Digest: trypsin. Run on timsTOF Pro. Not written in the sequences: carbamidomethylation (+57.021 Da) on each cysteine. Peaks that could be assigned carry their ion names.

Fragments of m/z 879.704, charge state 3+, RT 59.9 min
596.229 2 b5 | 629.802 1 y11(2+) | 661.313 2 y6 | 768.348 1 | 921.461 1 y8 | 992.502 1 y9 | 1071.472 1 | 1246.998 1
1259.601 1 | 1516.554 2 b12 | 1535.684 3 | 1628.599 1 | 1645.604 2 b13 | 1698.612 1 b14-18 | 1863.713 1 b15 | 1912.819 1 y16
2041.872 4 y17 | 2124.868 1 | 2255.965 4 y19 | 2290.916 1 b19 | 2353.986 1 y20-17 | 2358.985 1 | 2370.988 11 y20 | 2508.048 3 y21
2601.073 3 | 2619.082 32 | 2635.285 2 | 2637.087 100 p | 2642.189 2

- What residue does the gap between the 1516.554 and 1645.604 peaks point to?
  The gap amounts to 129.050; the matching residue is glutamate (E) at residue mass 129.043.

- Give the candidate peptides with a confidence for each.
  * EHDDVENFDYDHEAFLGQEEAK, 99%

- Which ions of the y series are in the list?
  y6, y8, y9, y11, y16, y17, y19, y20 and y21.

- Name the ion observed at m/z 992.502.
  mz=992.502; ion=y9; description=the last 9 residues (AFLGQEEAK), charge 1+

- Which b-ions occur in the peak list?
  b5, b12, b13, b15 and b19.